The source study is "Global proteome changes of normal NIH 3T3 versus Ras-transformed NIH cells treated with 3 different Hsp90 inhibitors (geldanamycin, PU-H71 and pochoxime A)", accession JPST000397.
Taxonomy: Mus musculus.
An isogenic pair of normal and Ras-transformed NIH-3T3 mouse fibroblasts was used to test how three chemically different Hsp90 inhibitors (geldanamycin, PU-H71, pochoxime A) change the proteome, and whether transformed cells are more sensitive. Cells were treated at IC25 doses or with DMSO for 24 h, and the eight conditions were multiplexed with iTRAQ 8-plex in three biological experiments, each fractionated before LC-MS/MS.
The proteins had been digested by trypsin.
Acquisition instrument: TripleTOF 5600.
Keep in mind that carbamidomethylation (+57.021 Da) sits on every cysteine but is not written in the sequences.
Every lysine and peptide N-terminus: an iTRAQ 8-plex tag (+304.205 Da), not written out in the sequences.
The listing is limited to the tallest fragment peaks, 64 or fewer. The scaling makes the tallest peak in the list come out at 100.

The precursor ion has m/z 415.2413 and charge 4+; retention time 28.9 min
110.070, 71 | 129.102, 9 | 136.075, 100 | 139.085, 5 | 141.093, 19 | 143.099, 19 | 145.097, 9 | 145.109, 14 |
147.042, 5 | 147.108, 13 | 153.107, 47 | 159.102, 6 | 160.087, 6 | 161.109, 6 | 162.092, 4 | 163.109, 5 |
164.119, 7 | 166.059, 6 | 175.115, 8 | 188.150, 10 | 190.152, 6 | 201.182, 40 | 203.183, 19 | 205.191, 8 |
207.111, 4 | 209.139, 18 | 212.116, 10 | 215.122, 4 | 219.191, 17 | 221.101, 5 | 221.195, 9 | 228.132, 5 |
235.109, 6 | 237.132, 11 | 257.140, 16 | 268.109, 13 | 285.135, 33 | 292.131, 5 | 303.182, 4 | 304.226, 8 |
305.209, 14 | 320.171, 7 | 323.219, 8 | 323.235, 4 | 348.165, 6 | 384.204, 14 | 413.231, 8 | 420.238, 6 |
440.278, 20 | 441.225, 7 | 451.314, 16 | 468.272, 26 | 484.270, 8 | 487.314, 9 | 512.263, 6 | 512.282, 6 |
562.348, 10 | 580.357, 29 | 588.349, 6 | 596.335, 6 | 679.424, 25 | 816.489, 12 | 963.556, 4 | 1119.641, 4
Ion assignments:
451.314: y1 +K
580.357: y2 +E
679.424: y3 +V
816.489: y4 +H
963.556: y5 +F
1119.641: y7 +GV
468.272: b1 +Y
596.335: b3 +AG
562.348: y2-H2O
440.278: a1
228.132: AGV internal
384.204: VFH internal
441.225: GVFH internal
110.070: imm. H
136.075: imm. Y
305.209: tag ion
First choice: YAGVFHVEK
Match confidence: 0.99
Alternatives: n/a
Molecular formula: C64[13C]14H120N18[15N]2O19 | Precursor error: -5.3 ppm | Explained intensity: 42% | Backbone bonds with an ion: 8 of 8 | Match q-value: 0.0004 | Source protein: CD44 antigen (Cd44, P15379) | Species: Mus musculus | Neutral mass: 1656.936 Da